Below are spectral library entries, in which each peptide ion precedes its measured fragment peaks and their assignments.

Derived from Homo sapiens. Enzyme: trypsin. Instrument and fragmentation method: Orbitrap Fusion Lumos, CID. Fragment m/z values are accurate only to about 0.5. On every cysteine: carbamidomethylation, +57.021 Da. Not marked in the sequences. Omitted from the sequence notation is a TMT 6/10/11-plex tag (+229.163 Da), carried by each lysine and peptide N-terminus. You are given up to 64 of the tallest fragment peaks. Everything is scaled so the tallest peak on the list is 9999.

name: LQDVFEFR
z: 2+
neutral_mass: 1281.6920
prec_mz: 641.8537
peaks:
- [190.1, 185]
- [229.2, 179]
- [230.2, 737]
- [246.2, 2668]
- [262.2, 143]
- [277.2, 136]
- [305.2, 708, "y2-17"]
- [315.3, 394, "a1"]
- [322.2, 5849, "y2"]
- [343.3, 750, "b1"]
- [349.3, 106]
- [376.3, 143]
- [377.3, 349]
- [416.3, 168]
- [451.3, 117, "y3"]
- [471.4, 539, "b2"]
- [488.4, 109]
- [489.3, 196]
- [514.3, 226]
- [531.3, 166]
- [532.3, 143]
- [540.3, 395]
- [563.4, 109]
- [581.2, 229]
- [585.7, 207]
- [586.4, 7724, "b3"]
- [587.2, 194, "b3+i"]
- [598.4, 424, "y4"]
- [612.6, 136]
- [619.4, 313]
- [620.9, 242]
- [630.5, 266]
- [633.0, 1145, "parent-18^2"]
- [653.4, 579]
- [680.4, 113]
- [685.5, 1753, "b4"]
- [697.4, 7323, "y5"]
- [698.2, 385]
- [743.5, 232]
- [752.5, 795]
- [794.5, 118]
- [804.6, 157]
- [809.5, 366]
- [812.4, 561, "y6"]
- [832.5, 1611, "b5"]
- [906.6, 542]
- [922.7, 491]
- [923.5, 168]
- [933.6, 712, "a6"]
- [940.6, 1429, "y7"]
- [960.7, 102]
- [961.6, 9999, "b6"]
- [1037.7, 6406]
- [1038.7, 268]
- [1053.6, 713]
- [1080.7, 143]
- [1107.6, 211]
- [1108.7, 1365, "b7"]
- [1110.7, 137]
- [1124.7, 1091]
- [1125.6, 1284]
- [1126.6, 671]
- [1127.7, 858]
- [1128.7, 840]
Certainty: 99%

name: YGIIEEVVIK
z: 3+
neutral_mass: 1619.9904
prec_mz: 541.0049
peaks:
- [294.9, 259, "y3^2"]
- [344.6, 108]
- [375.6, 108]
- [376.4, 3752, "y1"]
- [377.4, 1054, "y1+i"]
- [403.6, 159]
- [416.4, 102]
- [468.2, 1410, "b6^2"]
- [471.5, 151]
- [472.5, 147]
- [484.0, 147]
- [489.5, 4516, "y2"]
- [490.5, 1822, "y2+i"]
- [503.8, 300]
- [517.7, 7416, "b7^2"]
- [523.2, 231]
- [567.3, 9999, "b8^2"]
- [570.5, 176]
- [576.1, 125]
- [588.5, 1839, "y3"]
- [589.5, 962]
- [623.9, 6581]
- [676.5, 164, "b4"]
- [677.5, 117]
- [805.5, 105, "b5"]
- [806.6, 109]
- [934.6, 621, "b6"]
- [935.6, 923]
- [1033.7, 344, "b7"]
- [1034.7, 609]
- [1133.7, 216]
Certainty: 99%

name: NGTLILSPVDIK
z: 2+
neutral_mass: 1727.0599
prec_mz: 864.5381
peaks:
- [344.3, 552, "b1"]
- [376.3, 3816, "y1"]
- [401.3, 525, "b2"]
- [458.3, 394]
- [474.3, 349, "a3"]
- [489.4, 9999, "y2"]
- [502.3, 2044, "b3"]
- [587.4, 976, "a4 or y3-17"]
- [593.4, 362]
- [597.4, 496, "b4-18"]
- [604.4, 1551, "y3"]
- [615.5, 3977, "b4"]
- [635.4, 342]
- [639.4, 339]
- [700.5, 851, "a5"]
- [708.7, 329]
- [728.5, 6371, "b5"]
- [729.4, 402, "b5+i"]
- [734.7, 393]
- [746.6, 337]
- [750.1, 347]
- [756.7, 471]
- [793.7, 394]
- [800.6, 6142, "y5"]
- [801.6, 324, "y5+i"]
- [813.4, 684]
- [824.6, 367, "b6-17"]
- [832.6, 538]
- [834.4, 691]
- [841.7, 6547, "b6"]
- [842.7, 1233, "b6+i"]
- [843.7, 862]
- [844.6, 397]
- [846.8, 1723]
- [847.6, 597]
- [849.6, 475]
- [855.8, 3376, "parent-18^2"]
- [856.6, 725]
- [872.5, 502]
- [887.7, 5683, "y6"]
- [900.7, 349, "a7"]
- [910.6, 708, "b7-18"]
- [911.6, 323]
- [928.7, 5107, "b7"]
- [929.8, 461, "b7+i"]
- [998.7, 328]
- [999.9, 530]
- [1000.8, 6318, "y7"]
- [1108.9, 332]
- [1113.8, 3127, "y8"]
- [1124.8, 1001, "b9"]
- [1221.8, 358, "b10-18"]
- [1222.9, 392, "b10-17"]
- [1226.9, 1660, "y9"]
- [1239.8, 9198, "b10"]
- [1240.8, 498, "b10+i"]
- [1352.9, 1356, "b11"]
- [1385.0, 799, "y11"]
- [1499.0, 659]
- [1570.1, 1310]
- [1571.0, 1405]
- [1572.0, 572]
- [1573.0, 890]
- [1574.0, 1041]
Certainty: 99%

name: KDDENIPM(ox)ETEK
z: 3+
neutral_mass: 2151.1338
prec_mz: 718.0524
peaks:
- [351.7, 416]
- [376.3, 410, "y1"]
- [409.3, 1046, "b3^2"]
- [458.3, 747]
- [463.2, 286]
- [471.4, 772]
- [473.8, 311, "b4^2"]
- [481.2, 256]
- [490.3, 2462, "y6^2"]
- [505.4, 290, "y2"]
- [516.9, 240]
- [530.9, 2181, "b5^2"]
- [534.3, 199]
- [539.9, 669]
- [546.9, 186]
- [573.5, 2033]
- [587.4, 4643, "b6^2 or b1"]
- [588.1, 316]
- [596.4, 184]
- [606.4, 680, "y3"]
- [636.0, 345, "b7^2"]
- [638.6, 218]
- [660.5, 413]
- [664.5, 823]
- [677.2, 238]
- [679.4, 398]
- [686.0, 3139]
- [687.2, 194]
- [688.0, 417]
- [691.0, 537]
- [692.6, 569]
- [693.8, 273]
- [696.8, 9999]
- [697.8, 164]
- [700.2, 644]
- [701.5, 3828]
- [702.6, 192]
- [706.3, 419]
- [709.1, 660]
- [710.0, 364]
- [735.5, 663, "y4"]
- [741.9, 218]
- [767.6, 245]
- [774.0, 417, "b9^2"]
- [798.5, 161]
- [818.5, 186]
- [868.6, 354]
- [882.5, 226, "y5"]
- [889.0, 217, "b11^2"]
- [915.6, 1301]
- [931.5, 508]
- [939.6, 538]
- [961.3, 164]
- [964.5, 187]
- [979.7, 2563, "y6"]
- [980.7, 178, "y6+i"]
- [997.9, 348]
- [998.9, 178]
- [1060.6, 342, "b5"]
- [1078.7, 419]
- [1145.7, 167]
- [1173.7, 2313, "b6"]
- [1174.7, 195, "b6+i"]
- [1335.8, 197, "y9"]
Certainty: 99%